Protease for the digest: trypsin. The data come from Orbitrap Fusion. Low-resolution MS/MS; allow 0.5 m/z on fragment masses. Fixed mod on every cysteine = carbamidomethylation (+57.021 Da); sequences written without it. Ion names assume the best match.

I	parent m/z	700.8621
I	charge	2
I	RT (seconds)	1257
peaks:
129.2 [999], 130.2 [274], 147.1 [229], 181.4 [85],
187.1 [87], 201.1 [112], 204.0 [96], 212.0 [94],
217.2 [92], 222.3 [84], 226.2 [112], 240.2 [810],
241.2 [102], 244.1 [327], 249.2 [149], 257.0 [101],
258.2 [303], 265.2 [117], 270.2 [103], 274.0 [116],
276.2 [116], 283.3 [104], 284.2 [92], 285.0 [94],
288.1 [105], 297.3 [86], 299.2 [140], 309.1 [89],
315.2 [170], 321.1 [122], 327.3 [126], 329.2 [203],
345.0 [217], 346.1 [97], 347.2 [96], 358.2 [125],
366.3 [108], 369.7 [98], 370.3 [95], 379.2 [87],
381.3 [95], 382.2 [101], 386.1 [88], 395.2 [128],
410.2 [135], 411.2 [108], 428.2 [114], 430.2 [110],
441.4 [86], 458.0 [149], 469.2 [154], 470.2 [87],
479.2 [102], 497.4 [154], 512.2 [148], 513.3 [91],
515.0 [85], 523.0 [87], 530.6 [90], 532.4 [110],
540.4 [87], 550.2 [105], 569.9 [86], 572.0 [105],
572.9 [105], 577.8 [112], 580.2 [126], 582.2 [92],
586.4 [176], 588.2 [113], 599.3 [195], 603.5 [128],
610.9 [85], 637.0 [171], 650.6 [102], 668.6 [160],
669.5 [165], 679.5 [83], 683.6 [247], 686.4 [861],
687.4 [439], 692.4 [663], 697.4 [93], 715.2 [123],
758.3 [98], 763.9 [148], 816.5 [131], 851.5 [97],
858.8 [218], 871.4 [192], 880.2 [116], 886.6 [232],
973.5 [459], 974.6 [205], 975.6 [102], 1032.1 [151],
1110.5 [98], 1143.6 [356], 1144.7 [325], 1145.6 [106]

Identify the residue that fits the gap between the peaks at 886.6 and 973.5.
The spacing comes out at 86.9. That corresponds to serine (S), residue mass 87.0.

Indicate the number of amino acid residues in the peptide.
13 residues.

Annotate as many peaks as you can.
129.2 y1-H2O | 686.4 y6 | 240.2 b2-H2O | 973.5 y9 | 687.4 y6 M+1 | 1143.6 y11 | 1144.7 y11 M+1 | 258.2 b2 | 886.6 y8 | 147.1 y1 | 974.6 y9 M+1 | 329.2 y3-NH3 | 586.4 b6 | 315.2 b3 | 497.4 b5-H2O | 428.2 b4 | 532.4 y4 | 851.5 b9-H2O | 697.4 b7-H2O | 297.3 b3-H2O

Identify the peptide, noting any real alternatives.
EKGLSAEPGWQAK (0.98)